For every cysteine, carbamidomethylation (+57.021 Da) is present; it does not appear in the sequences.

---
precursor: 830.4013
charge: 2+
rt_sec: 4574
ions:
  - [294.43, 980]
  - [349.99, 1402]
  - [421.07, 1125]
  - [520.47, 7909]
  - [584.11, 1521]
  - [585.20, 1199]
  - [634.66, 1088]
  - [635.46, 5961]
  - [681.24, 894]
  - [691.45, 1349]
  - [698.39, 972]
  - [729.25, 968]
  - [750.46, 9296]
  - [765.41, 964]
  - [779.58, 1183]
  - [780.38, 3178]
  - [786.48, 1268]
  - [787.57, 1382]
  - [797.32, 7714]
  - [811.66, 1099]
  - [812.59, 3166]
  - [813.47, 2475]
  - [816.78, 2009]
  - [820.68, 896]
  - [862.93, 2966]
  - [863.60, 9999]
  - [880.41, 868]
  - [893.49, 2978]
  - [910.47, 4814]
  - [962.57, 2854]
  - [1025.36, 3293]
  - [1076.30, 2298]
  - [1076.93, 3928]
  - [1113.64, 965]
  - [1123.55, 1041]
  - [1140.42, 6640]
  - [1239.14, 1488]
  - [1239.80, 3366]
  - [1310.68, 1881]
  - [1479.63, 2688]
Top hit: DYAAYNVLDDPELR[+6.0201], very high, 99%
Modified residues: a heavy SILAC label on R14; Precursor error: -0.2 ppm; Share of listed intensity explained: 77%; Cleavages seen: 11 of 13; Residues the ladder does not order: D1-Y2, P11-E12
Interpreted peaks:
y2 294.43
b3 349.99
b4 421.07
y4 520.47
b5 584.11
y5 635.46
b6-NH3 681.24
y12++ 691.45
b6 698.39
y6 750.46
b7-NH3 780.38
b7 797.32
y7 863.60
b8-NH3 893.49
b8 910.47
y8 962.57
b9 1025.36
y9 1076.93
b10-NH3 1123.55
b10 1140.42
y10 1239.80
y11 1310.68
b13 1479.63

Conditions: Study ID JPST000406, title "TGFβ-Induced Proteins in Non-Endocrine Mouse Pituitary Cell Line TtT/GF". Source organism: Mus musculus. Enzymatic digestion was performed using trypsin. Data acquired on LTQ Orbitrap. Expect fragment mass errors of up to 0.5 m/z.